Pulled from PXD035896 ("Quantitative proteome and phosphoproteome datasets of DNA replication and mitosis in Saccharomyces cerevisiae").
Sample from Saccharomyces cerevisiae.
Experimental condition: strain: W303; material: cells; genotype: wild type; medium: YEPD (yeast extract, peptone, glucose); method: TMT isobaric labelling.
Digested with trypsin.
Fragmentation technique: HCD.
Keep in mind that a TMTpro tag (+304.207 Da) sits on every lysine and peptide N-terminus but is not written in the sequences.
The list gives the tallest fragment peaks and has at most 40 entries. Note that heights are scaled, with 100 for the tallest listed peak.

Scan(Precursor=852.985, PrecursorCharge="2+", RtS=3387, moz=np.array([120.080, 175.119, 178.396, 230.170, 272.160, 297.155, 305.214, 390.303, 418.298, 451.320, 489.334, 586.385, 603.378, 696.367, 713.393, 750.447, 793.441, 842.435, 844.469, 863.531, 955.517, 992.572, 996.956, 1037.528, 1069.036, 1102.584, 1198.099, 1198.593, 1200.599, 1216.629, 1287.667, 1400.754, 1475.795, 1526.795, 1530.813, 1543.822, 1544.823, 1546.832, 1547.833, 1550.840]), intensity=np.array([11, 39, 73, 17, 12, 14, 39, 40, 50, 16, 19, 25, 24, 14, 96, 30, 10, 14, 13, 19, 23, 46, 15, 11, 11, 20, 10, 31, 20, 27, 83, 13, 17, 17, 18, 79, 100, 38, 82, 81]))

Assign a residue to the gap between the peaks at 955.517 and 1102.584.
Gap 147.067: phenylalanine (F), residue mass 147.068.

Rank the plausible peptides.
  IANFLEPQALER (0.99)

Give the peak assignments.
120.08 is imm(F) | 175.12 is y1 | 297.16 is int(PQA) | 305.21 is tag ion | 390.30 is a1 | 418.30 is b1 | 489.33 is b2 | 603.38 is b3 | 696.37 is y6-NH3 | 713.39 is y6 | 750.45 is b4 | 842.44 is y7 | 844.47 is precursor-NH3++ | 863.53 is b5 | 955.52 is y8 | 992.57 is b6 | 1102.58 is y9 | 1216.63 is y10 | 1287.67 is y11

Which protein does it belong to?
Uncharacterized protein YMR074C (YMR074C, Q04773), residues 46 to 57.

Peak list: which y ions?
y1, y6, y7, y8, y9, y10 and y11.